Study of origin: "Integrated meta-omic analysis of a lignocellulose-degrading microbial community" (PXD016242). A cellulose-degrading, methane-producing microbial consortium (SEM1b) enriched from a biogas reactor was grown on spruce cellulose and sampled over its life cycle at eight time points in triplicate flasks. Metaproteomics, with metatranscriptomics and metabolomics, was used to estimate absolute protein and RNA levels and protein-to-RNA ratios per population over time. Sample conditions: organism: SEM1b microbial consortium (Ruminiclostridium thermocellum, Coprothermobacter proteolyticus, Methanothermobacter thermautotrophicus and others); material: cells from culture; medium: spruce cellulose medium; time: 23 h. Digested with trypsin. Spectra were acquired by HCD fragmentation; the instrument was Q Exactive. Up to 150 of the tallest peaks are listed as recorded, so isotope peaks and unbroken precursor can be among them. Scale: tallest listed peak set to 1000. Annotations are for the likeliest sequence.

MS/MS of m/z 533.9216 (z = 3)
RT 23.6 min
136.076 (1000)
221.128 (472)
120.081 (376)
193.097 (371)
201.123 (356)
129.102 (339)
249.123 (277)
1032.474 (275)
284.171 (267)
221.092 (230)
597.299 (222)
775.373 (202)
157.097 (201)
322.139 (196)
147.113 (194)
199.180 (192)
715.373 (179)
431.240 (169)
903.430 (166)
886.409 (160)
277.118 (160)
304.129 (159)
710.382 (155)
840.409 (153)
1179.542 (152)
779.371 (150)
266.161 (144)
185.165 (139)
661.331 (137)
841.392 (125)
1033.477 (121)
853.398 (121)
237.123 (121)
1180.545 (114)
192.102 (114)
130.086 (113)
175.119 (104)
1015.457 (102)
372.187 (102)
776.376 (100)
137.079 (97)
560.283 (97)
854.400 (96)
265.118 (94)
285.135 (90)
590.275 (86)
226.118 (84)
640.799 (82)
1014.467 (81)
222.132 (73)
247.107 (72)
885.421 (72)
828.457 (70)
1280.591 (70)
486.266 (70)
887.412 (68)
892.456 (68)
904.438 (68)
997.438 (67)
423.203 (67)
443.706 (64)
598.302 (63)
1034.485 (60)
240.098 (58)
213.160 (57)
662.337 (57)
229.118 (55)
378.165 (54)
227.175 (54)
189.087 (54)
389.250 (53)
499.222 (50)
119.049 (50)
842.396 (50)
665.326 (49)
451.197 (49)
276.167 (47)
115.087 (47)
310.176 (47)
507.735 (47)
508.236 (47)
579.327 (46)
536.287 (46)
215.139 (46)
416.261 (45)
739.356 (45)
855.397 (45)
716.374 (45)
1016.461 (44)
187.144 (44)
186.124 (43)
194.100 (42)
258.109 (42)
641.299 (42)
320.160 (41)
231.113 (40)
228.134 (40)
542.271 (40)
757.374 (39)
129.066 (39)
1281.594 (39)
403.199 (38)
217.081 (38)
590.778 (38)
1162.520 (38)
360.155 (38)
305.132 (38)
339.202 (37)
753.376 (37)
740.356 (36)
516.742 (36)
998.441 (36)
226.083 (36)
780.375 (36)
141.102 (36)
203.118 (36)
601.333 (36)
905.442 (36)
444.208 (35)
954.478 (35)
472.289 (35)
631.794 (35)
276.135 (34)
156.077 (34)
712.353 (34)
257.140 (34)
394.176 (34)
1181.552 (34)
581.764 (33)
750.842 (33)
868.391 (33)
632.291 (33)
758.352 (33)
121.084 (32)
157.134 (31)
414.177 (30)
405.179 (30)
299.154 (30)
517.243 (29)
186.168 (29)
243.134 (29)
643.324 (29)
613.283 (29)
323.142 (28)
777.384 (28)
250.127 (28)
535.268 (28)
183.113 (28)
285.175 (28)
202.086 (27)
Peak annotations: F immonium 120.081; F immonium isotope 121.084; a2 129.102; y1-NH3 130.086; Y immonium 136.076; Y immonium isotope 137.079; y1 147.113; b2 157.097; internal-GY-CO 193.097; internal-GY-CO isotope 194.100; internal-GY 221.092; internal-TF-CO 221.128; internal-TF-CO isotope 222.132; internal-TF-H2O 231.113; internal-YT-CO 237.123; internal-EQ-H2O 240.098; internal-YT-H2O 247.107; internal-TF 249.123; internal-TF isotope 250.127; internal-FH-CO 257.140; internal-EQ 258.109; internal-YT 265.118; y2-H2O 266.161; internal-FE 277.118; y2 284.171; internal-FH 285.135; y2 isotope 285.175; internal-GYT-H2O 304.129; internal-GYT-H2O isotope 305.132; b3 320.160; internal-GYT 322.139; internal-GYT isotope 323.142; internal-TFE-H2O 360.155; internal-TFE 378.165; b4-H2O 403.199; internal-FEQ 405.179; internal-EFH 414.177; y3 431.240; y7-NH3++ 443.706; y7-NH3++ isotope 444.208; y8-H2O++ 507.735; y8-H2O++ isotope 508.236; y8++ 516.742; y8++ isotope 517.243; y4-H2O 542.271; y4 560.283; y9-NH3++ 581.764; y9++ 590.275; y9++ isotope 590.778; y10-H2O++ 631.794; y10-H2O++ isotope 632.291; y10++ 640.799; y10++ isotope 641.299; y5-H2O 643.324; y5 661.331; y5 isotope 662.337; y12++ 750.842; y6-NH3 758.352; y6 775.373; y6 isotope 776.376; y6 2nd isotope 777.384; y7-H2O 885.421; y7-NH3 886.409; y7-NH3 isotope 887.412; y7 903.430; y7 isotope 904.438; y7 2nd isotope 905.442; y8-H2O 1014.467; y8 1032.474; y8 isotope 1033.477; y8 2nd isotope 1034.485; y9-NH3 1162.520; y9 1179.542; y9 isotope 1180.545; y9 2nd isotope 1181.552; y10 1280.591; y10 isotope 1281.594
ID: VGYTFEQNTEFHK 99%
PTMs: none
Elemental formula: C73H102N18O23
Calculated mass: 1598.7365 Da
Mass error: +4.0 ppm
Intensity explained: 64%
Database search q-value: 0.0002
Protein: Glutamyl-tRNA(Gln) amidotransferase subunit A (gatA, A3DE85)
Organism: Acetivibrio thermocellus
Further peaks fit a co-eluting peptide: IIEVSTDYK [z=2] - b2 227.175; y2 310.176; y5 613.283; y6 712.353; y7 841.392; y8 954.478